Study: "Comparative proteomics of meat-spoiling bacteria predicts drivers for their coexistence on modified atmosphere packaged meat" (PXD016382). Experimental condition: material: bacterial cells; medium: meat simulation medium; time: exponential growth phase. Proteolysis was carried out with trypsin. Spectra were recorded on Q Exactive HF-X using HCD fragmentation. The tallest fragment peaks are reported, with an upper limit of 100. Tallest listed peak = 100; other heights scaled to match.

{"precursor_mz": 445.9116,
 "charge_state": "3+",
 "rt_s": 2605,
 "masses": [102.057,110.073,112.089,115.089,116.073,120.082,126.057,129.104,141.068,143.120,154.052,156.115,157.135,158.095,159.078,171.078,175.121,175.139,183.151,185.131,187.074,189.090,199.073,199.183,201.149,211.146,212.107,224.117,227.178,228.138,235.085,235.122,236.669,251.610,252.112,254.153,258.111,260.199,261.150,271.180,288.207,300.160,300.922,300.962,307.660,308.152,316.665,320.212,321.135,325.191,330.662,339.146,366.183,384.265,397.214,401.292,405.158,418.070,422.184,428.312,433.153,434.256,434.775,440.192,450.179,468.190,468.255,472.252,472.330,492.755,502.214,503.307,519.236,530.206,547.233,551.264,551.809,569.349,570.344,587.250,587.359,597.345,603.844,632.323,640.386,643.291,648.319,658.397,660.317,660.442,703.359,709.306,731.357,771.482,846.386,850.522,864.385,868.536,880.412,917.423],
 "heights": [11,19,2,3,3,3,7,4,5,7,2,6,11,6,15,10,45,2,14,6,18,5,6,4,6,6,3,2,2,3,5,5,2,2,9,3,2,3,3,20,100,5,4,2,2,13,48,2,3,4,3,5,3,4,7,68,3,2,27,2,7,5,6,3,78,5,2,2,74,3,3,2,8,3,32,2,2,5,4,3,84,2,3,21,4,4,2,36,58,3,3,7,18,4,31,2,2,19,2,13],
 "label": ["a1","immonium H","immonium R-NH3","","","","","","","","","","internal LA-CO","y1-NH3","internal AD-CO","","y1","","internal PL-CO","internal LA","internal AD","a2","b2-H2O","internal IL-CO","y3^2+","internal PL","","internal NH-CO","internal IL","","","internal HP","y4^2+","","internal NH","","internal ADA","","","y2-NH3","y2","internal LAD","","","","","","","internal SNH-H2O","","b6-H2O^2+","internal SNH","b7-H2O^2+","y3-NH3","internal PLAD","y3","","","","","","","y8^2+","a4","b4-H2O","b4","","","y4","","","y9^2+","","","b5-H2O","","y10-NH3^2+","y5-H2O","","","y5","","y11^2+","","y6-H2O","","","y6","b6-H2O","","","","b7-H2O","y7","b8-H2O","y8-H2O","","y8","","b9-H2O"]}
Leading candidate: ESNHPLADAILR
Probability correct: 0.99
Modified residues: none | Formula: C57H94N18O19 | Error: +14.0 ppm | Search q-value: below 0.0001 | Protein match: Cadmium-translocating P-type ATPase (cadA, A0ABS7V426) | Protein positions: 378-389 | Measured neutral mass: 1334.713 Da